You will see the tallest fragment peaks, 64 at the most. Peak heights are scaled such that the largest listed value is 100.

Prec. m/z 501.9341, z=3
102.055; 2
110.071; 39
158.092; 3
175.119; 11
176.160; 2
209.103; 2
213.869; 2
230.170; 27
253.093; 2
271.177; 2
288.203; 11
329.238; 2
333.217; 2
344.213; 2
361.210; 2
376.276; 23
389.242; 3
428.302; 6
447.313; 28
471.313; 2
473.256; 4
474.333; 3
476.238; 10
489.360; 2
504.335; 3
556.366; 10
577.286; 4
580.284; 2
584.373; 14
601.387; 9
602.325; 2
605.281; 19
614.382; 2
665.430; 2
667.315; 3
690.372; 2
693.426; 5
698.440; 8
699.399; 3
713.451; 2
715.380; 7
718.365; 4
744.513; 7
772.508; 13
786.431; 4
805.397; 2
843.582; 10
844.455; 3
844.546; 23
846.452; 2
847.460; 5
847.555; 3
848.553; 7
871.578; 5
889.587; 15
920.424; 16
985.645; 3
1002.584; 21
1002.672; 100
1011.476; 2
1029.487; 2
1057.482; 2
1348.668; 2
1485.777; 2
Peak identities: 376.28 y1 +K[TMT6plex], 447.31 y2 +A, 584.37 y3 +H, 699.40 y4 +D, 786.43 y5 +S, 361.21 b1 +[TMT6plex]-M, 476.24 b2 +D, 605.28 b3 +E, 718.37 b4 +I, 805.40 b5 +S, 920.42 b6 +D, 1057.48 b7 +H, 333.22 a1, 577.29 a3, 690.37 a4, 1029.49 a7, 102.06 imm. E, 110.07 imm. H, 230.17 whole tag
Best match: [TMT6plex]-MDEISDHAK[TMT6plex] (confidence 99%)
Modifications: a TMT 6/10/11-plex tag on the N-terminus and a TMT 6/10/11-plex tag on K9
Chemical formula: C58[13C]8H108N14[15N]2O21S
Precursor error: -0.0 ppm
Source protein: Eukaryotic translation initiation factor 5 (EIF5, P55010)
Measured neutral mass: 1502.780 Da
Residues the ladder does not order: none

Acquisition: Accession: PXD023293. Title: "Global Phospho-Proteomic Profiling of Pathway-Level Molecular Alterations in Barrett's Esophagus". Taxon: Homo sapiens. Sample conditions: material: esophageal biopsy; multiplexed: Barrett's esophagus, paired adjacent normal and non-Barrett's control biopsies. Proteins were proteolysed with trypsin. The spectra were recorded on Q Exactive HF-X. Processing: isotope clusters collapsed and converted to charge 1; other peaks left as measured.